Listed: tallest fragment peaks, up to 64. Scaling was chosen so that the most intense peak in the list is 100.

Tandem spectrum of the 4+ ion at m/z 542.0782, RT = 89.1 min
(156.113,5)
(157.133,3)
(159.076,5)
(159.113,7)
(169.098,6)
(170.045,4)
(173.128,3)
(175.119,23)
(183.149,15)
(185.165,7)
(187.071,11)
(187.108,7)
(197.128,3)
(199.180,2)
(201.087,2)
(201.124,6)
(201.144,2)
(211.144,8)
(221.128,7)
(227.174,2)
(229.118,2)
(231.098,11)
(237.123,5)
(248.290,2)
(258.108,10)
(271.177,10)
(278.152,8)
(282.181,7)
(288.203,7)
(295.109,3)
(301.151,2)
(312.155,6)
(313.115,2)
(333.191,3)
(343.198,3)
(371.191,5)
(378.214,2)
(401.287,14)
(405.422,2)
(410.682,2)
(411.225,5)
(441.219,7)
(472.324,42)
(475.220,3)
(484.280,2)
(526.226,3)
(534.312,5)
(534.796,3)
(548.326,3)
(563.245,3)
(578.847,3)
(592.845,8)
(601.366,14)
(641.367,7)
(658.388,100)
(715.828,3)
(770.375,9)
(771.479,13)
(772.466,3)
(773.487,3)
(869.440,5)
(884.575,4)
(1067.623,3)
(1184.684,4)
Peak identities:
175.119: y1 +R
288.203: y2 +I
401.287: y3 +I
201.144: y3++
472.324: y4 +A
601.366: y5 +E
658.388: y6 +G
771.479: y7 +I
1184.684: b11
592.845: b11++
641.367: b12++ +P
271.177: y2-NH3
548.326: b10-H2O++
159.076: internal GE-CO
159.113: internal SV-CO
169.098: internal AP
173.128: internal VT-CO
183.149: internal PL-CO
187.071: internal GE
187.108: internal SV
199.180: internal LI-CO
201.087: internal EA
201.124: internal VT
211.144: internal PL
227.174: internal LI
229.118: internal ID
231.098: internal TE
258.108: internal GEA
282.181: internal APL
343.198: internal DKV
371.191: internal IGEA
Peptide call: KIDKVTELSVAPLIGEAIIR
Posterior probability: 90%
Also possible: none in contention
PTMs: none; Molecular formula: C98H173N25O29; Error: +0.3 ppm; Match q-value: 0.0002; Protein match: Ribose-phosphate pyrophosphokinase (prs, A0A0B6AMN9); Residues: 286-305

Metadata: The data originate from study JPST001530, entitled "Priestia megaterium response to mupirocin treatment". The sample was sourced from Priestia megaterium NBRC 15308 = ATCC 14581. Conditions of this sample: strain: NBRC 15308 (ATCC 14581). The protease used was trypsin. For these measurements the instrument was Q Exactive.